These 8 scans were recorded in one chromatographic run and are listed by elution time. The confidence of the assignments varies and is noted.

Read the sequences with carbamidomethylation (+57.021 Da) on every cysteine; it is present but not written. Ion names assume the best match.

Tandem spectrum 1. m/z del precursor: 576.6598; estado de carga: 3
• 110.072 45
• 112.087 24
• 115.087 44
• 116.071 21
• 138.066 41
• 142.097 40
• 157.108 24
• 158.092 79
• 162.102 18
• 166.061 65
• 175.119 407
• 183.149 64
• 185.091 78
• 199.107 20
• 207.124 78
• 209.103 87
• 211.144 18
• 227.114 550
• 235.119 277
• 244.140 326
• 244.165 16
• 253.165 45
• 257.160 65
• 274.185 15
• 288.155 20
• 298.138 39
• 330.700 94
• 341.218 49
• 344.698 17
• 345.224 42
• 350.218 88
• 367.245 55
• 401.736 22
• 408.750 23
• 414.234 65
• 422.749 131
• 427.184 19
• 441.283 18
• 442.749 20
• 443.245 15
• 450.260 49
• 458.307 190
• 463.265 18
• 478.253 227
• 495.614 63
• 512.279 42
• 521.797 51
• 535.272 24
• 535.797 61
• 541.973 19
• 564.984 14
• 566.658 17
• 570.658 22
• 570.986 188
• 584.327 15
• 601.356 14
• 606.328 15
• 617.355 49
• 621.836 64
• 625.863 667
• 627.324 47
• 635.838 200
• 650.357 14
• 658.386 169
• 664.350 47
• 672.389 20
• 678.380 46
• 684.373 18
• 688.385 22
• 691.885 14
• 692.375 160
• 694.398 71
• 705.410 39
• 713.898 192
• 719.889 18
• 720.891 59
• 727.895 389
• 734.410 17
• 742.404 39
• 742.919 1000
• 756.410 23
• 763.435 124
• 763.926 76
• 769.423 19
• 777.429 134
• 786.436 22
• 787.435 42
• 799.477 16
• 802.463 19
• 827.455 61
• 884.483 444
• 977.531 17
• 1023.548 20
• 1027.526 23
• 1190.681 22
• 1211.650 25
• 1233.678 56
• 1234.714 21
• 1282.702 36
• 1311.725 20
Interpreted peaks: y(1) +R (175.119), y(2) +V (274.185), y(3) +A (345.224), y(4) +L (458.307), y(6) +AE (658.386), y(7) +E (787.435), y(8) +P (884.483), y(8)^2+ (442.749), y(11)^2+ +PLR (625.863), y(12)^2+ +H (694.398), y(12)^3+ (463.265), y(13)^2+ +P (742.919), y(13)^3+ (495.614), b(2) +SR (244.140), b(4) +PH (478.253), b(5)^2+ +P (288.155), b(6) +L (688.385), b(6)^2+ (344.698), b(7)^2+ +R (422.749), b(9)^2+ +PE (535.797), b(11)^2+ +AE (635.838), b(12)^2+ +L (692.375), b(13)^2+ +A (727.895), b(14)^2+ +V (777.429), y(1)-18 (157.108), y(1)-17 (158.092), y(2)-17 (257.160), y(4)-17 (441.283), y(7)-18 (769.423), y(9)-17 (1023.548), y(9)-17^2+ (512.279), y(11)-17 (1233.678), y(11)-17^2+ (617.355), y(13)-17^2+ (734.410), b(2)-17 (227.114), b(7)-17 (827.455), b(7)-17^2+ (414.234), b(11)-17^2+ (627.324), a(4) (450.260), precursor-18^3+ (570.658), precursor-17^3+ (570.986), internal-PL-28 (183.149), internal-PH-28 (207.124), internal-PL (211.144), internal-PH (235.119), internal-PEA (298.138), internal-PLR (367.245), internal-PEAE (427.184), internal-PHPLR (601.356), imm. H (110.072), imm. R-17 (112.087)
Best match: SRPHPLRPEAELAVR
ID confidence: very high, 99%
Bonds covered: 12 of 14; Protein match: BTB/POZ domain-containing protein KCTD17 (KCTD17, Q8N5Z5); Species: Homo sapiens

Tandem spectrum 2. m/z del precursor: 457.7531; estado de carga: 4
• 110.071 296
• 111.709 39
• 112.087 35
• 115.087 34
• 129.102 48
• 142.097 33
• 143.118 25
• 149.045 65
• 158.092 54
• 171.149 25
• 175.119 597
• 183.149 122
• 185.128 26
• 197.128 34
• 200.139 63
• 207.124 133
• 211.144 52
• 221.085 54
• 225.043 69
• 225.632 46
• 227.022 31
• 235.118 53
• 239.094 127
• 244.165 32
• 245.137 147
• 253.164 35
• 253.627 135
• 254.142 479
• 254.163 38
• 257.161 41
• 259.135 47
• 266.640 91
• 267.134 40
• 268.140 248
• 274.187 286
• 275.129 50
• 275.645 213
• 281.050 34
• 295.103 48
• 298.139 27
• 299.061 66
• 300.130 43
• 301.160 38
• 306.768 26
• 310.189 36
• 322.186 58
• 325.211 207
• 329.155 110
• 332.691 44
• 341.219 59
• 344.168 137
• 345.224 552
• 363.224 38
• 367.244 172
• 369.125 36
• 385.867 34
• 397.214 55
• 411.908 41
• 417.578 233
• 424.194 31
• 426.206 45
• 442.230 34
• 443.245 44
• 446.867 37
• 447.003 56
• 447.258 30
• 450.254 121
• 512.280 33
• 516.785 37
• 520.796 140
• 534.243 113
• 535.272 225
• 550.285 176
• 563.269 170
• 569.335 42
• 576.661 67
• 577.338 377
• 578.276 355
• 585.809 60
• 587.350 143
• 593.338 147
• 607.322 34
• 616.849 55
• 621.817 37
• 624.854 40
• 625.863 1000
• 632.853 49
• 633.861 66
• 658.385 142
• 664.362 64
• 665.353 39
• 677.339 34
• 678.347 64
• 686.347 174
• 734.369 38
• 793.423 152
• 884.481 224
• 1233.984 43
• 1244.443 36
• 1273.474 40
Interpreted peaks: y(1) +R (175.119), y(2) +V (274.187), y(3) +A (345.224), y(5) +EL (587.350), y(6) +A (658.385), y(8) +PE (884.481), y(9)^2+ +R (520.796), y(10)^2+ +L (577.338), y(11)^2+ +P (625.863), y(11)^3+ (417.578), y(15)^3+ (576.661), b(3) +[Carbamyl]-GSR (344.168), b(5) +PH (578.276), b(10)^2+ (585.809), y(1)-17 (158.092), y(2)-17 (257.161), y(5)-18 (569.335), b(4)-17 (424.194), b(9)-18^2+ (512.280), b(12)-17^2+ (677.339), a(5) (550.285), internal-PL-28 (183.149), internal-LA (185.128), internal-PH-28 (207.124), internal-PL (211.144), internal-PH (235.118), internal-PEA (298.139), internal-PLR (367.244), internal-PLRPE (593.338), imm. H (110.071), imm. R-17 (112.087)
Best match: [Carbamyl]-GSRPHPLRPEAELAVR
ID confidence: very high, 99%
Bonds covered: 11 of 15; Protein match: BTB/POZ domain-containing protein KCTD17 (KCTD17, Q8N5Z5); Species: Homo sapiens

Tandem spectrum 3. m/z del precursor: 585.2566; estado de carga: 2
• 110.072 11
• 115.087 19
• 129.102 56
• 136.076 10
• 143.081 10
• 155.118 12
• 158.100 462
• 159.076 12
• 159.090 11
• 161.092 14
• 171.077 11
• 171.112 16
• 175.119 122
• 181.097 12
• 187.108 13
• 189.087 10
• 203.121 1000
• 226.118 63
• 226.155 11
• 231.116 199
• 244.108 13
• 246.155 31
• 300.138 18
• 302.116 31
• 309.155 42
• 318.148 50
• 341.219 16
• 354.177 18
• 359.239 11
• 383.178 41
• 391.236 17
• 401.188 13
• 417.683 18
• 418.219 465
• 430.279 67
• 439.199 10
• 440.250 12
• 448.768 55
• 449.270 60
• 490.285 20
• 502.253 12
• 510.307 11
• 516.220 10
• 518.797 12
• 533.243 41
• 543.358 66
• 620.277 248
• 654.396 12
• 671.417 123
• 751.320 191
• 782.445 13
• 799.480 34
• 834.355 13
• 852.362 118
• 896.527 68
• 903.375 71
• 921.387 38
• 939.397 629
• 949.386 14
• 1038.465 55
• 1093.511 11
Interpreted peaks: y(1) +R (175.119), y(3) +GW (418.219), y(4) +D (533.243), y(5) +S (620.277), y(6) +M (751.320), y(7) +T (852.362), y(8) +S (939.397), y(9) +V (1038.465), b(2) +MV (231.116), b(3) +S (318.148), y(4)-17 (516.220), y(7)-18 (834.355), y(7)-18^2+ (417.683), y(8)-18 (921.387), b(3)-18 (300.138), b(4)-18 (401.188), a(2) (203.121), internal-ST-28 (161.092), internal-ST-18 (171.077), internal-VS (187.108), internal-ST (189.087), internal-GW (244.108), imm. W (159.090)
Best match: MVSTMSDGWR
ID confidence: very high, 99%
Bonds covered: 8 of 9; Protein match: BTB/POZ domain-containing protein KCTD17 (KCTD17, Q8N5Z5); Species: Homo sapiens

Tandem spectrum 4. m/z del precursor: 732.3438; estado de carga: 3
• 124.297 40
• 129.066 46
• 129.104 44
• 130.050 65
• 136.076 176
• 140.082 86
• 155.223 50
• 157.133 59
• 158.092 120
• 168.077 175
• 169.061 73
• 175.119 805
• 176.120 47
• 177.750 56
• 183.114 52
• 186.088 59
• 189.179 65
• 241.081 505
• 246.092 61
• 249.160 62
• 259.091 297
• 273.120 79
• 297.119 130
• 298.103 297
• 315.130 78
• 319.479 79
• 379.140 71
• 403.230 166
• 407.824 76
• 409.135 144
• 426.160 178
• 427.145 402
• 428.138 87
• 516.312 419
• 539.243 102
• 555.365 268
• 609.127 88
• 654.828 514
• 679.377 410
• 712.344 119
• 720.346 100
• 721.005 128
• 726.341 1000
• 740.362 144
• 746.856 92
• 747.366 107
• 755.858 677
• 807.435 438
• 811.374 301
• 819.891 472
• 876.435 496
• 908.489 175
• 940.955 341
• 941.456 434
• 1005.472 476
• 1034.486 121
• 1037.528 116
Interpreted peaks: y(1) +R (175.119), y(3) +ID (403.230), y(4) +L (516.312), y(5) +Y (679.377), y(7) +GA (807.435), y(8) +T (908.489), y(9) +E (1037.528), y(11)^2+ +RD (654.828), y(12)^2+ +D (712.344), y(13)^2+ +S (755.858), y(14)^2+ +Q (819.891), y(15)^2+ +L (876.435), y(16)^2+ +E (940.955), y(17)^2+ +E (1005.472), b(2) +QG (186.088), b(3) +E (315.130), y(2)-17 (273.120), y(13)-18^2+ (746.856), y(14)-17^2+ (811.374), b(2)-18 (168.077), b(2)-17 (169.061), b(3)-18 (297.119), b(3)-17 (298.103), b(4)-18 (426.160), b(4)-17 (427.145), b(5)-18 (539.243), a(2) (158.092), precursor-18^3+ (726.341), internal-GA (129.066), internal-EE-18 (241.081), internal-EE (259.091), imm. Y (136.076), y(1) M+1 (176.120), y(16)^2+ M+1 (941.456)
Best match: QGEELQSDRDETGAYLIDR
ID confidence: very high, 99%
Bonds covered: 14 of 18; Protein match: BTB/POZ domain-containing protein KCTD17 (KCTD17, Q8N5Z5); Species: Homo sapiens

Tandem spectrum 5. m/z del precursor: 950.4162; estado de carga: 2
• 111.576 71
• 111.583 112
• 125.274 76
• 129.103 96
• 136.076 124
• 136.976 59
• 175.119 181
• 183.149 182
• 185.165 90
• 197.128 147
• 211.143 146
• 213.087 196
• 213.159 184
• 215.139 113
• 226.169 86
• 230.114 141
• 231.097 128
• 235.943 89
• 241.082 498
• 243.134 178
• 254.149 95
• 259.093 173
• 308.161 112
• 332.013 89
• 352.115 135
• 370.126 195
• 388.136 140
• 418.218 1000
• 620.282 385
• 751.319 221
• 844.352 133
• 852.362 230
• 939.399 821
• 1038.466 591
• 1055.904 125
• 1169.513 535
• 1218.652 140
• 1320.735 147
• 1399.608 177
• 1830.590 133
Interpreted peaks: y(1) +R (175.119), y(3) +GW (418.218), y(5) +SD (620.282), y(6) +M (751.319), y(7) +T (852.362), y(8) +S (939.399), y(9) +V (1038.466), y(10) +M (1169.513), b(2) +EE (259.093), b(3) +E (388.136), b(2)-18 (241.082), b(3)-18 (370.126), b(7)-17 (844.352), a(2) (231.097), internal-LT-18 (197.128), internal-LT (215.139), internal-TQ (230.114), internal-EL (243.134)
Best match: EEELTQMVSTMSDGWR picked at isotope +1
ID confidence: high, 90%
Bonds covered: 10 of 15; Protein match: BTB/POZ domain-containing protein KCTD17 (KCTD17, Q8N5Z5); Species: Homo sapiens

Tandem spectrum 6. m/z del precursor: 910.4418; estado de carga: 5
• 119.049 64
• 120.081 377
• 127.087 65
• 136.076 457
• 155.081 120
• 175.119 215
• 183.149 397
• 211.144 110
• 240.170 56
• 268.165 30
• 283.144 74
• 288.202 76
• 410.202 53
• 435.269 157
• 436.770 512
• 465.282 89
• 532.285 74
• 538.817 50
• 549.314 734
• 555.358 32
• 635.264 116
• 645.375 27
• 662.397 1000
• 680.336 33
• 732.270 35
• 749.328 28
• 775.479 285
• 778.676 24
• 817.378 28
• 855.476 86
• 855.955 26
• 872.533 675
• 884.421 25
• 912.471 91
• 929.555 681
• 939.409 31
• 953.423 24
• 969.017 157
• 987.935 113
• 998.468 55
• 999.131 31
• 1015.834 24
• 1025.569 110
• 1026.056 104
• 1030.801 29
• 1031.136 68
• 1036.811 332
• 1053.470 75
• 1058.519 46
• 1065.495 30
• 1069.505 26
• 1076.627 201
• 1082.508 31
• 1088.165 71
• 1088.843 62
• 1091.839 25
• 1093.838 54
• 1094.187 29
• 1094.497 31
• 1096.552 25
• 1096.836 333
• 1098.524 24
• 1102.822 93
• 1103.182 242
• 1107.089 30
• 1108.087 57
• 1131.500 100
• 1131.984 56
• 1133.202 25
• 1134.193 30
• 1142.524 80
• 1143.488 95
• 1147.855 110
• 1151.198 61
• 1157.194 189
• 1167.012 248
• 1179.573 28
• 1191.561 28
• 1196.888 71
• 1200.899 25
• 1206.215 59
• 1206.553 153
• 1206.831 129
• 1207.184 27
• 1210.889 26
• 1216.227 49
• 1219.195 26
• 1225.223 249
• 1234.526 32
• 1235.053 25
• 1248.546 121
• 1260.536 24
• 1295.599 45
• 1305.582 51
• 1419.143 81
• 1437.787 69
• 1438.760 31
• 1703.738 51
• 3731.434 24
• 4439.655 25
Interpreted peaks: y(1) +R (175.119), y(2) +L (288.202), y(3) +F (435.269), y(4) +N (549.314), y(5) +L (662.397), y(6) +I (775.479), y(7) +P (872.533), y(7)^2+ (436.770), y(8) +G (929.555), y(8)^2+ (465.282), y(9) +F (1076.627), y(9)^2+ (538.817), y(12) +PTY (1437.787), y(15)^2+ +DRD (912.471), y(16)^2+ +I (969.017), y(18)^2+ +YL (1107.089), y(4)-17 (532.285), y(5)-17 (645.375), internal-GP-28 (127.087), internal-GP (155.081), internal-PI-28 (183.149), internal-PI (211.144), internal-GPI (268.165), imm. F (120.081), imm. Y (136.076)
Best match: [Carbamyl]-FLSRLCQGEELQSDRDETGAYLIDRDPTYFGPILNFLR
ID confidence: high, 90%
Bonds covered: 13 of 37; Protein match: BTB/POZ domain-containing protein KCTD17 (KCTD17, Q8N5Z5); Species: Homo sapiens

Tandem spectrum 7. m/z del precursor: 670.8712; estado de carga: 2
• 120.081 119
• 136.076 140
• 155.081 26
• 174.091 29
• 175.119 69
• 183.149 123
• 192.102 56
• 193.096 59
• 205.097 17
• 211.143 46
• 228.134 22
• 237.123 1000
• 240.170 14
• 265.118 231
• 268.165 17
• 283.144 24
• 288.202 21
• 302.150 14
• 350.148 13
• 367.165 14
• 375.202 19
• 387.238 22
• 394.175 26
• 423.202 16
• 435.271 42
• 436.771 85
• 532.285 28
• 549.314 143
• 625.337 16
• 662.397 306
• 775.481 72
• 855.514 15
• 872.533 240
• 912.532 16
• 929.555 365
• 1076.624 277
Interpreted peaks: y(1) +R (175.119), y(2) +L (288.202), y(3) +F (435.271), y(4) +N (549.314), y(5) +L (662.397), y(6) +I (775.481), y(7) +P (872.533), y(7)^2+ (436.771), y(8) +G (929.555), y(9) +F (1076.624), b(2) +TY (265.118), y(4)-17 (532.285), y(7)-17 (855.514), y(8)-17 (912.532), b(3)-18 (394.175), a(2) (237.123), internal-GP (155.081), internal-PI-28 (183.149), internal-FG (205.097), internal-PI (211.143), internal-LN (228.134), internal-GPI (268.165), internal-FGP (302.150), internal-LNF (375.202), imm. F (120.081), imm. Y (136.076)
Best match: TYFGPILNFLR
ID confidence: very high, 99%
Bonds covered: 9 of 10; Protein match: BTB/POZ domain-containing protein KCTD17 (KCTD17, Q8N5Z5); Species: Homo sapiens

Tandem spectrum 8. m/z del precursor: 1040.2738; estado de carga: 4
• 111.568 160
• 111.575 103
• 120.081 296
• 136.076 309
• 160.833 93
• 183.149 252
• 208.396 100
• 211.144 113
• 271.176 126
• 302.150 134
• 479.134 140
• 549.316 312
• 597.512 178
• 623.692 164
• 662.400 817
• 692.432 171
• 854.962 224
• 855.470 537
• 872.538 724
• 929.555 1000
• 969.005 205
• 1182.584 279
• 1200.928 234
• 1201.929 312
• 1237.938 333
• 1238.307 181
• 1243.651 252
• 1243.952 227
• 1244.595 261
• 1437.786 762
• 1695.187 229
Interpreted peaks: y(4) (549.316), y(5) +L (662.400), y(7) +PI (872.538), y(8) +G (929.555), y(12) (1437.786), y(14)^2+ +RD (854.962), y(16)^2+ +ID (969.005), y(31)^3+ (1200.928), y(2)-17 (271.176), internal-PI-28 (183.149), internal-PI (211.144), internal-FGP (302.150), imm. F (120.081), imm. Y (136.076)
Best match: RLCQGEELQSDRDETGAYLIDRDPTYFGPILNFLR
ID confidence: low, 60%

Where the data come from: The sample material stems from Homo sapiens. Fragmented by HCD.